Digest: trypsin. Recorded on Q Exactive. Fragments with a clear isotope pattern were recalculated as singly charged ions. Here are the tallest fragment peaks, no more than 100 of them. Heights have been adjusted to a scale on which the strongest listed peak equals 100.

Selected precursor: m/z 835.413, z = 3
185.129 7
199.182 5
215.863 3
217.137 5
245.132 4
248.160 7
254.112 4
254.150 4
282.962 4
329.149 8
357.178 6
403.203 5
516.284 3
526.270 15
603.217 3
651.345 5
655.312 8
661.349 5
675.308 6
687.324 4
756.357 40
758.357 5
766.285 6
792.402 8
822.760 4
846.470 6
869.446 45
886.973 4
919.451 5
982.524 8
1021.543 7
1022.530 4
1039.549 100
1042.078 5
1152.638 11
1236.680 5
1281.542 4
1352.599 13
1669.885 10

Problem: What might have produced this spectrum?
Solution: MLGTLYGNC(+57.02)VGDAIGLLTEFMTK
Posterior probability: 99%
Other contenders: none close

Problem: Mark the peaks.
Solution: 1039.55 (y(9)) | 869.45 (y(7)) | 756.36 (y(6)) | 526.27 (y(4)) | 1352.60 (b(13)) | 1152.64 (y(10)) | 982.52 (y(8)) | 655.31 (y(5)) | 248.16 (y(2)) | 1021.54 (y(9)-H2O) | 185.13 (int AI) | 357.18 (int GDAI) | 403.20 (b(4)) | 217.14 (a(2)) | 1022.53 (y(9)-NH3) | 245.13 (b(2)) | 516.28 (b(5))

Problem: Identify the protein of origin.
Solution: UBP-type domain-containing protein (NEMVEDRAFT_v1g239997, A7RQL5), residues 153 to 175.